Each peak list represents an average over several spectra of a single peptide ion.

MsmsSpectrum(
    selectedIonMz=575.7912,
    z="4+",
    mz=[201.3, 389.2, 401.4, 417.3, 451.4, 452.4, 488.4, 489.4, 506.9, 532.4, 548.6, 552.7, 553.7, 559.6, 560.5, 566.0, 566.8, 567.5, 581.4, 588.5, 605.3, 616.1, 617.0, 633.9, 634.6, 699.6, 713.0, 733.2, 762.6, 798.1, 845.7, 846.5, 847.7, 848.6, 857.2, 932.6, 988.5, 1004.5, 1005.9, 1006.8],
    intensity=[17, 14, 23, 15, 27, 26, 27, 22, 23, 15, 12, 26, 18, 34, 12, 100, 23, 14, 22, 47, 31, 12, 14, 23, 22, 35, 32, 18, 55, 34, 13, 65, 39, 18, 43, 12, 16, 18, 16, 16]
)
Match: (itraq8)-ALVPGC(cam)GGGHDVVAM(ox)ASPER 0.90
Modifications: an iTRAQ 8-plex tag on the N-terminus, carbamidomethylation on C6 and oxidation on M15 | Protein match: Thiocyanate methyltransferase 1 (HOL1, Q0WP12) | Residues: 70-89 | Taxon: Arabidopsis thaliana
Assigned peaks:
y3++ 201.3
y7++ 389.2
y3 401.4
y4 488.4
y5 559.6
b3 588.5
y14++ 699.6
b12++ 713.0
b13++ 762.6
b14++ 798.1
y17++ 857.2

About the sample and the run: The sample was taken from Arabidopsis thaliana. Fragmentation technique: CID. Fragments were measured at unit resolution, so match them within 0.5 m/z.